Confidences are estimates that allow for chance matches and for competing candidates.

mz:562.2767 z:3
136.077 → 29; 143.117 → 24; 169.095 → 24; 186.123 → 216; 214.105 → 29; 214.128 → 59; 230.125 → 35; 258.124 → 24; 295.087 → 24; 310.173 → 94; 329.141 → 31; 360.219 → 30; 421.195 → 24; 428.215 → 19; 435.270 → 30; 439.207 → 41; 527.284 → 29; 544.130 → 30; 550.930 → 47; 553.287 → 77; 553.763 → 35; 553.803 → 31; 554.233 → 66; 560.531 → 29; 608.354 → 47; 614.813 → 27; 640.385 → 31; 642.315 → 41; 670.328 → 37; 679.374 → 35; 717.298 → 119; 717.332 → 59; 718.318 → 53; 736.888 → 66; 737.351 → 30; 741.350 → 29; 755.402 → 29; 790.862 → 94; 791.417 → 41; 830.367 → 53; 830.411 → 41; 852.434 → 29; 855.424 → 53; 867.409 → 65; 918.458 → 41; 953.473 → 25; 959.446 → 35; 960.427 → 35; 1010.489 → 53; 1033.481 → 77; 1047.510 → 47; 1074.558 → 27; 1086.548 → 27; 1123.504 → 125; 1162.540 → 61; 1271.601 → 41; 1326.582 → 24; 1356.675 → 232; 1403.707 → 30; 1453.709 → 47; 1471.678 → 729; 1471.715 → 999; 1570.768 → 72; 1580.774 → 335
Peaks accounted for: 310.173 = y2, 439.207 = y3, 554.233 = y4, 717.298 = y5, 959.446 = y7, 614.813 = y9++, 1356.675 = y10, 1471.715 = y11, 1570.768 = y12, 329.141 = b3, 855.424 = b7, 428.215 = b7++, 670.328 = y10-NH3++, 1453.709 = y11-H2O, 186.123 = a2, 136.077 = imm. Y
Putative peptide: NVDQRLEIYDEYK [99%]
Precursor mass error: -1.3 ppm
Backbone bonds with an ion: 10 of 12
Species: Fasciola hepatica

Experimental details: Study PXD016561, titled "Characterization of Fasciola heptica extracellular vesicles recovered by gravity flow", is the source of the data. The sample derives from Fasciola hepatica. Sample conditions: material: extracellular vesicles from excretory-secretory products; time: adult stage, 5 h culture; extract: gravity flow dialysis isolation. The sample was digested using trypsin.